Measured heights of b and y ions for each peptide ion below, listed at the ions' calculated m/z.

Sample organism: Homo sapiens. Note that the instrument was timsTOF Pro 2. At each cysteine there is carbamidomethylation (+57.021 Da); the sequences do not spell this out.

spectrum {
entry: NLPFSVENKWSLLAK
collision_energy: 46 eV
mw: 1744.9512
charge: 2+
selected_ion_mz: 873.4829
| m/e | Abundance | ion |
| :--- | :--- | :--- |
| 218.150 | 999 | y(2) |
| 325.187 | 330 | b(3) |
| 331.234 | 416 | y(3) |
| 531.350 | 270 | y(5) |
| 559.287 | 400 | b(5) |
| 658.356 | 254 | b(6) |
| 787.398 | 513 | b(7) |
| 959.567 | 356 | y(8) |
| 1088.610 | 335 | y(9) |
| 1187.678 | 49 | y(10) |
| 1274.710 | 49 | y(11) |
| 1518.832 | 367 | y(13) |
}

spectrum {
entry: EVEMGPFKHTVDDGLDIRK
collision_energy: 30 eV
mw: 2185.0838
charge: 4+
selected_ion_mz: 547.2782
| m/e | Abundance | ion |
| :--- | :--- | :--- |
| 229.118 | 391 | b(2) |
| 303.214 | 573 | y(2) |
| 322.708 | 683 | y(5) 2+ |
| 351.219 | 403 | y(6) 2+ |
| 408.732 | 642 | y(7) 2+ |
| 416.298 | 999 | y(3) |
| 466.246 | 812 | y(8) 2+ |
| 528.253 | 421 | b(9) 2+ |
| 531.325 | 456 | y(4) |
| 634.833 | 450 | y(11) 2+ |
| 644.409 | 631 | y(5) |
| 701.430 | 619 | y(6) |
| 772.415 | 678 | y(13) 2+ |
| 816.457 | 263 | y(7) |
| 849.452 | 456 | y(15) 2+ |
| 914.972 | 53 | y(16) 2+ |
| 931.484 | 350 | y(8) |
| 1030.553 | 350 | y(9) |
| 1268.659 | 298 | y(11) |
| 1697.897 | 53 | y(15) |
}

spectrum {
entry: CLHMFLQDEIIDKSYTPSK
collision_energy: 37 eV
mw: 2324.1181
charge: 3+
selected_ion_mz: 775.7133
| m/e | Abundance | ion |
| :--- | :--- | :--- |
| 331.198 | 732 | y(3) |
| 405.721 | 559 | y(7) 2+ |
| 411.181 | 519 | b(3) |
| 432.245 | 700 | y(4) |
| 463.235 | 913 | y(8) 2+ |
| 519.777 | 732 | y(9) 2+ |
| 523.233 | 897 | b(8) 2+ |
| 542.221 | 291 | b(4) |
| 576.319 | 606 | y(10) 2+ |
| 587.755 | 983 | b(9) 2+ |
| 595.309 | 802 | y(5) |
| 640.840 | 629 | y(11) 2+ |
| 682.341 | 346 | y(6) |
| 689.290 | 378 | b(5) |
| 700.839 | 574 | b(11) 2+ |
| 762.383 | 511 | y(13) 2+ |
| 802.374 | 999 | b(6) |
| 810.436 | 629 | y(7) |
| 818.925 | 551 | y(14) 2+ |
| 865.916 | 582 | b(14) 2+ |
| 892.459 | 692 | y(15) 2+ |
| 925.463 | 401 | y(8) |
| 930.432 | 370 | b(7) |
| 947.447 | 150 | b(15) 2+ |
| 957.979 | 669 | y(16) 2+ |
| 997.971 | 944 | b(16) 2+ |
| 1026.509 | 574 | y(17) 2+ |
| 1038.547 | 566 | y(9) |
| 1045.459 | 385 | b(8) |
| 1090.014 | 370 | b(18) 2+ |
| 1151.631 | 307 | y(10) |
| 1174.502 | 268 | b(9) |
| 1280.673 | 189 | y(11) |
| 1287.586 | 401 | b(10) |
| 1395.700 | 322 | y(12) |
| 1515.697 | 771 | b(12) |
}

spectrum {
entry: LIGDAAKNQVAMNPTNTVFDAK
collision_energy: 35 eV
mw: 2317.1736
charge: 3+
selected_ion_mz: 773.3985
| m/e | Abundance | ion |
| :--- | :--- | :--- |
| 399.224 | 348 | b(4) |
| 448.230 | 315 | y(8) 2+ |
| 456.251 | 377 | b(9) 2+ |
| 470.261 | 323 | b(5) |
| 480.245 | 254 | y(4) |
| 496.756 | 778 | y(9) 2+ |
| 505.785 | 487 | b(10) 2+ |
| 541.298 | 209 | b(6) |
| 541.304 | 328 | b(11) 2+ |
| 553.777 | 463 | y(10) 2+ |
| 579.314 | 266 | y(5) |
| 606.824 | 520 | b(12) 2+ |
| 654.816 | 201 | y(12) 2+ |
| 663.845 | 430 | b(13) 2+ |
| 669.393 | 266 | b(7) |
| 680.361 | 389 | y(6) |
| 712.372 | 319 | b(14) 2+ |
| 768.380 | 434 | y(14) 2+ |
| 783.436 | 274 | b(8) |
| 794.404 | 262 | y(7) |
| 870.441 | 258 | b(17) 2+ |
| 889.449 | 319 | y(16) 2+ |
| 895.452 | 413 | y(8) |
| 911.495 | 544 | b(9) |
| 924.967 | 274 | y(17) 2+ |
| 960.486 | 393 | y(18) 2+ |
| 992.505 | 737 | y(9) |
| 993.509 | 250 | b(19) 2+ |
| 1010.563 | 291 | b(10) |
| 1017.999 | 524 | y(19) 2+ |
| 1046.510 | 999 | y(20) 2+ |
| 1081.600 | 237 | b(11) |
| 1103.052 | 287 | y(21) 2+ |
| 1106.548 | 168 | y(10) |
| 1212.641 | 184 | b(12) |
| 1237.588 | 78 | y(11) |
| 1308.625 | 217 | y(12) |
| 1326.683 | 188 | b(13) |
}

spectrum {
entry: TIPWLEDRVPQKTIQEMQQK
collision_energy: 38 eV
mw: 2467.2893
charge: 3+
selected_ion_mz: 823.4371
| m/e | Abundance | ion |
| :--- | :--- | :--- |
| 275.171 | 232 | y(2) |
| 403.230 | 556 | y(3) |
| 534.270 | 278 | y(4) |
| 567.303 | 450 | y(9) 2+ |
| 663.313 | 423 | y(5) |
| 679.858 | 701 | y(11) 2+ |
| 782.928 | 562 | b(13) 2+ |
| 791.372 | 324 | y(6) |
| 807.443 | 496 | y(13) 2+ |
| 855.425 | 443 | b(7) |
| 864.957 | 463 | y(14) 2+ |
| 903.499 | 351 | b(15) 2+ |
| 929.478 | 423 | y(15) 2+ |
| 986.020 | 661 | y(16) 2+ |
| 1005.503 | 152 | y(8) |
| 1079.060 | 999 | y(17) 2+ |
| 1097.570 | 562 | b(18) 2+ |
| 1110.594 | 622 | b(9) |
| 1127.586 | 721 | y(18) 2+ |
}

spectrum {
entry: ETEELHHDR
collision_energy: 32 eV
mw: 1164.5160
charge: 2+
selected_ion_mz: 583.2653
| m/e | Abundance | ion |
| :--- | :--- | :--- |
| 564.264 | 946 | y(4) |
| 677.348 | 118 | y(5) |
| 739.326 | 894 | b(6) |
| 806.390 | 999 | y(6) |
| 935.433 | 880 | y(7) |
| 1036.481 | 500 | y(8) |
}

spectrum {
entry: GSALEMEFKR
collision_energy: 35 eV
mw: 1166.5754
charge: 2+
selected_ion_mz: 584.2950
| m/e | Abundance | ion |
| :--- | :--- | :--- |
| 450.282 | 449 | y(3) |
| 579.325 | 999 | y(4) |
| 710.365 | 836 | y(5) |
| 839.408 | 918 | y(6) |
| 952.492 | 632 | y(7) |
| 1023.529 | 316 | y(8) |
}

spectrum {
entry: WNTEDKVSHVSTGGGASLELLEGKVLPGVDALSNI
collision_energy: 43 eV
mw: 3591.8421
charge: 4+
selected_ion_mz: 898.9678
| m/e | Abundance | ion |
| :--- | :--- | :--- |
| 301.130 | 327 | b(2) |
| 446.261 | 551 | y(4) |
| 642.304 | 321 | b(11) 2+ |
| 721.339 | 999 | b(13) 2+ |
| 749.850 | 333 | b(14) 2+ |
| 819.477 | 557 | y(16) 2+ |
| 857.395 | 497 | b(17) 2+ |
| 873.410 | 369 | b(7) |
| 885.468 | 388 | y(9) |
| 960.442 | 272 | b(8) |
| 978.458 | 375 | b(19) 2+ |
| 998.552 | 678 | y(10) |
| 1019.575 | 230 | y(20) 2+ |
| 1035.000 | 484 | b(20) 2+ |
| 1091.542 | 315 | b(21) 2+ |
| 1097.501 | 515 | b(9) |
| 1156.064 | 291 | b(22) 2+ |
| 1196.569 | 206 | b(10) |
| 1282.737 | 145 | y(13) |
| 1354.698 | 339 | b(26) 2+ |
| 1498.692 | 375 | b(14) |
| 1524.863 | 133 | y(15) |
}

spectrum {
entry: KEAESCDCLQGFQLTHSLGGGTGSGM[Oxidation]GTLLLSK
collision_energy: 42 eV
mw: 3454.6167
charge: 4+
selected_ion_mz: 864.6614
| m/e | Abundance | ion |
| :--- | :--- | :--- |
| 234.145 | 637 | y(2) |
| 347.229 | 534 | y(3) |
| 460.313 | 276 | y(4) |
| 468.265 | 508 | y(9) 2+ |
| 490.676 | 525 | b(8) 2+ |
| 511.781 | 810 | y(10) 2+ |
| 547.218 | 448 | b(9) 2+ |
| 573.397 | 655 | y(5) |
| 674.445 | 680 | y(6) |
| 705.287 | 491 | b(6) |
| 713.292 | 999 | b(12) 2+ |
| 731.466 | 594 | y(7) |
| 820.314 | 534 | b(7) |
| 878.502 | 310 | y(8) |
| 935.523 | 715 | y(9) |
| 952.917 | 577 | b(16) 2+ |
| 980.345 | 706 | b(8) |
| 1079.577 | 491 | y(11) |
| 1089.565 | 715 | y(22) 2+ |
| 1093.429 | 224 | b(9) |
| 1109.996 | 474 | b(20) 2+ |
| 1118.076 | 560 | y(23) 2+ |
| 1182.105 | 551 | y(24) 2+ |
| 1217.542 | 560 | b(23) 2+ |
| 1221.487 | 86 | b(10) |
| 1237.646 | 405 | y(13) |
| 1261.058 | 388 | b(24) 2+ |
| 1278.509 | 456 | b(11) |
}

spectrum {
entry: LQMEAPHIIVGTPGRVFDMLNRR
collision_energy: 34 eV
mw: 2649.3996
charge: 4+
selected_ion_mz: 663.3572
| m/e | Abundance | ion |
| :--- | :--- | :--- |
| 242.150 | 551 | b(2) |
| 345.197 | 766 | y(5) 2+ |
| 502.233 | 363 | b(4) |
| 517.279 | 534 | b(9) 2+ |
| 573.270 | 380 | b(5) |
| 680.867 | 380 | y(11) 2+ |
| 689.388 | 482 | y(5) |
| 694.374 | 443 | b(13) 2+ |
| 731.391 | 114 | y(12) 2+ |
| 759.902 | 812 | y(13) 2+ |
| 804.414 | 551 | y(6) |
| 809.436 | 414 | y(14) 2+ |
| 865.978 | 999 | y(15) 2+ |
| 1033.550 | 233 | b(9) |
| 1039.576 | 414 | y(18) 2+ |
| 1050.551 | 227 | y(8) |
}

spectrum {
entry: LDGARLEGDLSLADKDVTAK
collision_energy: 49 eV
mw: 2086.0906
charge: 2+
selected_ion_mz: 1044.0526
| m/e | Abundance | ion |
| :--- | :--- | :--- |
| 229.118 | 644 | b(2) |
| 319.198 | 840 | y(3) |
| 418.266 | 999 | y(4) |
| 626.362 | 523 | b(6) |
| 960.536 | 448 | y(9) |
| 1040.537 | 467 | b(10) |
| 1047.568 | 476 | y(10) |
| 1160.652 | 215 | y(11) |
| 1332.701 | 308 | y(13) |
}

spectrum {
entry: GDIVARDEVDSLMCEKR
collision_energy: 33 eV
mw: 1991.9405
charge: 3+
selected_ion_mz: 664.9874
| m/e | Abundance | ion |
| :--- | :--- | :--- |
| 286.140 | 606 | b(3) |
| 303.214 | 472 | y(2) |
| 362.167 | 433 | y(5) 2+ |
| 418.710 | 920 | y(6) 2+ |
| 432.257 | 598 | y(3) |
| 462.225 | 527 | y(7) 2+ |
| 519.739 | 197 | y(8) 2+ |
| 569.273 | 826 | y(9) 2+ |
| 579.275 | 850 | b(11) 2+ |
| 592.287 | 614 | y(4) |
| 701.338 | 417 | b(13) 2+ |
| 723.328 | 684 | y(5) |
| 727.373 | 425 | b(7) |
| 804.877 | 551 | y(13) 2+ |
| 836.412 | 244 | y(6) |
| 854.411 | 999 | y(14) 2+ |
| 856.416 | 834 | b(8) |
| 910.953 | 480 | y(15) 2+ |
| 923.444 | 322 | y(7) |
| 955.484 | 873 | b(9) |
| 1038.471 | 150 | y(8) |
| 1070.511 | 220 | b(10) |
| 1157.543 | 425 | b(11) |
}